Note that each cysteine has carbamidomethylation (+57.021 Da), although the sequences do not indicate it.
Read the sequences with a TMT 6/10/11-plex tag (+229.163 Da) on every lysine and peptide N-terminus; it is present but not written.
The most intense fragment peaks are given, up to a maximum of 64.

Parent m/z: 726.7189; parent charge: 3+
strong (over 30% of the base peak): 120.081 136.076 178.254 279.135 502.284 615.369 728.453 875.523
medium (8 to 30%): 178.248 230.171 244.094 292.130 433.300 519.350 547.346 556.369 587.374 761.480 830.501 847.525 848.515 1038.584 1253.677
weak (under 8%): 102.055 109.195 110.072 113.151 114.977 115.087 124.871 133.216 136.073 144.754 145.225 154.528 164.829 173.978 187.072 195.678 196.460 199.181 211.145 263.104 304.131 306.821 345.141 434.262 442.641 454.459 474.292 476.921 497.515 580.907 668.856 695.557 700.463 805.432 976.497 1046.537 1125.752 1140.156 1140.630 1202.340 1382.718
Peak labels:
279.135 → y2
502.284 → b3
615.369 → b4
728.453 → b5
875.523 → b6
1038.584 → b7
1253.677 → b10
1382.718 → b11
474.292 → a3
587.374 → a4
700.463 → a5
847.525 → a6
187.072 → GE internal
211.145 → LP internal
244.094 → GGE internal
292.130 → YQ internal
345.141 → TGGE internal
102.055 → immonium E
120.081 → immonium F
136.076 → immonium Y
230.171 → tag ion
Candidates:
1. TGNLLFYTGGEYQLLPY, 0.99
Molecular formula: C101[13C]4H153N20[15N]O29
Calculated monoisotopic mass: 2177.1248 Da
Explained intensity: 61%
Bonds covered: 8 of 16
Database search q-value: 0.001
Protein's organism: Desulfitobacterium hafniense
Measured neutral mass: 2177.135 Da
Residues whose order the peaks leave open: T1-N3, T8-G10, Y12-L15, P16-Y17

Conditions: The origin of the sample is Desulfitobacterium hafniense DCB-2. Sample details: strain: DCB-2; material: cells; extract: OFF-Gel peptide fraction; fraction: 01. Digestion was done with trypsin. The fragmentation method was HCD, and the measurements were made on Orbitrap Fusion Lumos.